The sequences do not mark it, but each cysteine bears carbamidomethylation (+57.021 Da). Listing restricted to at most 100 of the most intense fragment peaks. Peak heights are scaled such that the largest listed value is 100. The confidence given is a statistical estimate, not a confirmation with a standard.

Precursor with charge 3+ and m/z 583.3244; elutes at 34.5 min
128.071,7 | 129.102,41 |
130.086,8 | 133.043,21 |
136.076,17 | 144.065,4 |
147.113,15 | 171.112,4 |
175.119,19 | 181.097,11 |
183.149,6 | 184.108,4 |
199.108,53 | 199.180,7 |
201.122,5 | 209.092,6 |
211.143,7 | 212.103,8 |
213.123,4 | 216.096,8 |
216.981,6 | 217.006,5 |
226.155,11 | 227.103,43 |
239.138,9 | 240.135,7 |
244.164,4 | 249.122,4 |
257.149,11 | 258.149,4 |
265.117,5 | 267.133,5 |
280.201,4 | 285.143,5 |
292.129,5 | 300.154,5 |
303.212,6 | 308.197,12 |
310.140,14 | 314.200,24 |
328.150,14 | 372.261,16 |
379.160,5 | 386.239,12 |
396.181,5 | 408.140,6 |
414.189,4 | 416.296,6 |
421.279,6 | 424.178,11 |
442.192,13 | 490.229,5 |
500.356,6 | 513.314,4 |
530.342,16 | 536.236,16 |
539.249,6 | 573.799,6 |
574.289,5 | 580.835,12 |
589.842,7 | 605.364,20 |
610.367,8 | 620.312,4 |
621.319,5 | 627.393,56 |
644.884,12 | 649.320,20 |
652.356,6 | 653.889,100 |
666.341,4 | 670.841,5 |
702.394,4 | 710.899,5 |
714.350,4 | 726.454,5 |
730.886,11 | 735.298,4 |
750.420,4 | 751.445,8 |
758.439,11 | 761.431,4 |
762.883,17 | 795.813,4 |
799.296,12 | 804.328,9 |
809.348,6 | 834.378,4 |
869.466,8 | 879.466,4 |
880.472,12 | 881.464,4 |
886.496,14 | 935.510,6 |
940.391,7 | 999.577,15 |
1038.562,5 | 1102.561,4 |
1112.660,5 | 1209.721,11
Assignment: (+26.02)-EATNPPIIQEEKPKK
P(correct): 0.80
Peak assignments:
128.071	a1+
129.102	y1-H2O+
130.086	y1-NH3+
147.113	y1+
183.149	internal PI-CO
184.108	internal NP-CO
199.108	a2+
209.092	b2-H2O+
211.143	internal PI
212.103	internal NP
216.096	internal TN
226.155	internal KP
227.103	b2+
300.154	a3+
308.197	internal PPI
310.140	b3-H2O+
328.150	b3+
372.261	y3+
421.279	internal PPII
424.178	b4-H2O+
442.192	b4+
500.356	y4+
539.249	b5+
605.364	y10++
644.884	y11-H2O++
653.889	y11++
702.394	y12-NH3++
758.439	y6+
761.431	y13++
869.466	y7-NH3+
886.496	y7+
999.577	y8+
1112.660	y9+
1209.721	y10+

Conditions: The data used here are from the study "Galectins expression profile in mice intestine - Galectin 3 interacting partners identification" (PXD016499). The sample is from Mus musculus. Recorded for this sample: strain: C57BL/6; material: jejunum enterocytes. Peptides were produced with trypsin as the protease. Fragmented using HCD.